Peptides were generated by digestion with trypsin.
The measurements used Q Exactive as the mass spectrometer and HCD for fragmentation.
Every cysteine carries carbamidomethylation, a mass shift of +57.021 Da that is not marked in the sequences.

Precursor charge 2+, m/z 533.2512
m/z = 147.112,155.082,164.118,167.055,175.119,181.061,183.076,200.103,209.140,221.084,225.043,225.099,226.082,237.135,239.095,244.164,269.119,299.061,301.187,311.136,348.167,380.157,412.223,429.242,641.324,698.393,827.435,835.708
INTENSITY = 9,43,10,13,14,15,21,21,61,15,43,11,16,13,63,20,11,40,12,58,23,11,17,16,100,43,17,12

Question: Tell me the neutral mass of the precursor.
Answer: Taking the proton mass 1.00728 off the m/z and then multiplying by 2 gives 1064.488 Da.

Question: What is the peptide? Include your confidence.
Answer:
  (-17.03)-QAQNPDQGPK (confident)

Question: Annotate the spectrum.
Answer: 147.11 -> y1+, 244.16 -> y2+, 301.19 -> y3+, 429.24 -> y4+, 641.32 -> y6+, 183.08 -> b2+, 311.14 -> b3+, 412.22 -> y4-NH3+, 155.08 -> a2+

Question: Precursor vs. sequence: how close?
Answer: Calculation gives m/z 533.2516, hence an error of -0.8 ppm.